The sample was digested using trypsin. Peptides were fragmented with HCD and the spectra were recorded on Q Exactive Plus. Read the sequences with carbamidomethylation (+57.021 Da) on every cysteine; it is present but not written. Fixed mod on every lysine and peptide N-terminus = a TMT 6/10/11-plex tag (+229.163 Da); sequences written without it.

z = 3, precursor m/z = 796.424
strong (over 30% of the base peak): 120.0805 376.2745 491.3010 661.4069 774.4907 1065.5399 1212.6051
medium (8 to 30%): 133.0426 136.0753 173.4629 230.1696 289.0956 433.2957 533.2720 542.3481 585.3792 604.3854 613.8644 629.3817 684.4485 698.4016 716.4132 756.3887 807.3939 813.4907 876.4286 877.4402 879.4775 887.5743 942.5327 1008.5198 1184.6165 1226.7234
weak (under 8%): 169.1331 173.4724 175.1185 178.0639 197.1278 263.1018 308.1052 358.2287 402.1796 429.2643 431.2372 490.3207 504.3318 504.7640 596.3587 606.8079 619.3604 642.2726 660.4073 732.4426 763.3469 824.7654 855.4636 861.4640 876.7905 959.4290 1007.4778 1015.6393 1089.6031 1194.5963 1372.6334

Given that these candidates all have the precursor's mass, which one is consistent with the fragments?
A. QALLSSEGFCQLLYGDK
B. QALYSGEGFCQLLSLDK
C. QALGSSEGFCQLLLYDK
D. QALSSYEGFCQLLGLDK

Candidate D. Count the b and y ions that match: 5 for A, 6 for B, 5 for C and 17 for D.

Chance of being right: 0.99
Ions assigned:
  376.2745 y(1)
  491.3010 y(2)
  604.3854 y(3)
  661.4069 y(4)
  774.4907 y(5)
  887.5743 y(6)
  1015.6393 y(7)
  358.2287 b(1)
  429.2643 b(2)
  542.3481 b(3)
  629.3817 b(4)
  716.4132 b(5)
  879.4775 b(6)
  1008.5198 b(7)
  1065.5399 b(8)
  1212.6051 b(9)
  1372.6334 b(10)
  698.4016 b(5)-H2O
  861.4640 b(6)-H2O
  1194.5963 b(9)-H2O
  1184.6165 a(9)
  289.0956 internal CQ
  308.1052 internal FC
  402.1796 internal CQL
  120.0805 immonium F
  133.0426 immonium C(cam)
  136.0753 immonium Y
  230.1696 cleaved tag